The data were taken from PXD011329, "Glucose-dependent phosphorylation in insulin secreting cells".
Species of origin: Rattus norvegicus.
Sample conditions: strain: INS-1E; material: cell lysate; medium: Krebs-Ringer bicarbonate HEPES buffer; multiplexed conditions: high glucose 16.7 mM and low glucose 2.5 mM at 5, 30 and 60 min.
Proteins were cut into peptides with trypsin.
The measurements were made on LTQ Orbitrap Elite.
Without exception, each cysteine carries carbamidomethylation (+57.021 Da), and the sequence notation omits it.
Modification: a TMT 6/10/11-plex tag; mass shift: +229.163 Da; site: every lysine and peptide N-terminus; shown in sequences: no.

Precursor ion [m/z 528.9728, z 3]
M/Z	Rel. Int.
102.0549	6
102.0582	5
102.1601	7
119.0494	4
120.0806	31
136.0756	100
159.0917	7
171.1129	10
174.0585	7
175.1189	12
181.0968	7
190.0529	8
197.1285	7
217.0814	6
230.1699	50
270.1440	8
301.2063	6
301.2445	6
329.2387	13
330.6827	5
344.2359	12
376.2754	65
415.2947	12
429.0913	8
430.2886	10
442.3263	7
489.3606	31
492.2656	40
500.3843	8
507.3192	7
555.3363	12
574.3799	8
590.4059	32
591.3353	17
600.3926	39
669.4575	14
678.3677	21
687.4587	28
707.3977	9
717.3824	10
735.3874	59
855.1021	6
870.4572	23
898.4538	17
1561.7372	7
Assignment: FDVSGYPTIK, probability 50% / FDVSGYPTLK, probability 50%
The I/L forms fit the peaks equally well.
Precursor neutral mass: 1583.897 Da
Marked peaks for the leading candidate:
120.08  F immonium
136.08  Y immonium
230.17  whole tag
344.24  y_4²⁺
376.28  y_1
489.36  y_2
492.27  b_2
590.41  y_3
591.34  b_3
669.46  y_4-H2O
678.37  b_4
687.46  y_4
707.40  a_5
717.38  b_5-H2O
735.39  b_5
870.46  a_6
898.45  b_6